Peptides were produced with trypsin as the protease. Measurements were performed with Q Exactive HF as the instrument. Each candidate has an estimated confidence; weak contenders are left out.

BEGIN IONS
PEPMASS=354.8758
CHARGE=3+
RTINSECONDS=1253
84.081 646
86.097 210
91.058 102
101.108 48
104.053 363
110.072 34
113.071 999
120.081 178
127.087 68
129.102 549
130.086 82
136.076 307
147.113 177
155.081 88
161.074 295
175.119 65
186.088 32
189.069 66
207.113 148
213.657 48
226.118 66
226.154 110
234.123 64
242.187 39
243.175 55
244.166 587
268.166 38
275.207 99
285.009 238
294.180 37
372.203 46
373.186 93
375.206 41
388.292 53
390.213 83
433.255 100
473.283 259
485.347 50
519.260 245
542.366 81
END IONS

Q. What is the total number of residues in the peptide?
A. Residues: 9.

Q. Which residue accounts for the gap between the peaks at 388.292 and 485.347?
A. Difference 97.055, in line with proline (P) (residue mass 97.053).

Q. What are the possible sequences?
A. KNFMGPLKK
Chance of being right: 99%

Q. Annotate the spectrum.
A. 147.11 [y1+] | 275.21 [y2+] | 388.29 [y3+] | 485.35 [y4+] | 243.18 [y4++] | 542.37 [y5+] | 390.21 [b3+] | 129.10 [y1-H2O+] | 130.09 [y1-NH3+] | 226.12 [b2-NH3+] | 113.07 [b2-H2O++] | 372.20 [b3-H2O+] | 373.19 [b3-NH3+] | 101.11 [a1+] | 268.17 [internal GPL] | 84.08 [immonium K-NH3] | 86.10 [immonium L/I] | 104.05 [immonium M] | 120.08 [immonium F]

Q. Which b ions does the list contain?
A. b3.

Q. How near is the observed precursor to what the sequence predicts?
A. The calculated m/z is 354.8758, so the error is 0.0 ppm.